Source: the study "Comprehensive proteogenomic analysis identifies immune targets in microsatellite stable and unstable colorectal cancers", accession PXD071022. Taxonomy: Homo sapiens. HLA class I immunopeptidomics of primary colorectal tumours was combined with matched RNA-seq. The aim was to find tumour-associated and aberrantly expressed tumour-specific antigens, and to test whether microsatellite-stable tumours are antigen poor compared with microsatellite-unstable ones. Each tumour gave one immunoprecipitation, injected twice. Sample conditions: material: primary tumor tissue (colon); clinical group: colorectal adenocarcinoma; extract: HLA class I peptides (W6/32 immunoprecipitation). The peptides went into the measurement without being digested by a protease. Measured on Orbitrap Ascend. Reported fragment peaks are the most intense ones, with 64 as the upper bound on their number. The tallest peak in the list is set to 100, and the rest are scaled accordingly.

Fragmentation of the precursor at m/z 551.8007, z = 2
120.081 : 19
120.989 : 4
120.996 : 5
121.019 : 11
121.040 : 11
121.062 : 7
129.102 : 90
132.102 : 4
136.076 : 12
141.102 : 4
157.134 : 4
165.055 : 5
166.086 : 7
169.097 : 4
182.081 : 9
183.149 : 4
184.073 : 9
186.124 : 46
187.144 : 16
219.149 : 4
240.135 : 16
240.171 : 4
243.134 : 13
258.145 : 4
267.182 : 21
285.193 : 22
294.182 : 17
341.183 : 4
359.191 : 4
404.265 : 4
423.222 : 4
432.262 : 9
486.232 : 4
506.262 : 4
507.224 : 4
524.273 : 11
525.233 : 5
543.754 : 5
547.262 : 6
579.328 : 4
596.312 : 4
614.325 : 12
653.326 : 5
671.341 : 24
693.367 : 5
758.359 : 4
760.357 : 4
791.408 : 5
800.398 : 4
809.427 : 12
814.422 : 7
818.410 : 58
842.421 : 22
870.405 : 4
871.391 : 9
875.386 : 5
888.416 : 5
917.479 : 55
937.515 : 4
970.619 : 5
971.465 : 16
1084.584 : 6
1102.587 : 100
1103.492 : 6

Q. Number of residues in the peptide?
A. Its length is 9 residues.

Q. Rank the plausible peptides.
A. GKVFFTEKF (prob. 99%)

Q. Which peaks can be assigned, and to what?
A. [(1102.587, "precursor"), (818.410, "y6"), (917.479, "y7"), (186.124, "b2"), (671.341, "y5"), (285.193, "b3"), (267.182, "b3-H2O"), (120.081, "F immonium"), (294.182, "y2"), (240.135, "int(EK-H2O)"), (809.427, "b7"), (524.273, "y4"), (432.262, "b4"), (166.086, "y1"), (653.326, "y5-H2O"), (525.233, "int(FFTE)"), (791.408, "b7-H2O"), (579.328, "b5"), (359.191, "int(TEK)"), (800.398, "y6-H2O"), (341.183, "int(TEK-H2O)"), (506.262, "y4-H2O"), (258.145, "int(EK)"), (937.515, "b8"), (423.222, "y3"), (169.097, "b2-NH3"), (404.265, "a4")]

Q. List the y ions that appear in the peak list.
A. y1, y2, y3, y4, y5, y6 and y7.

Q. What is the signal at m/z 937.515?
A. Assignment for m/z 937.515: b8, i.e. the first 8 residues (GKVFFTEK), charge 1+.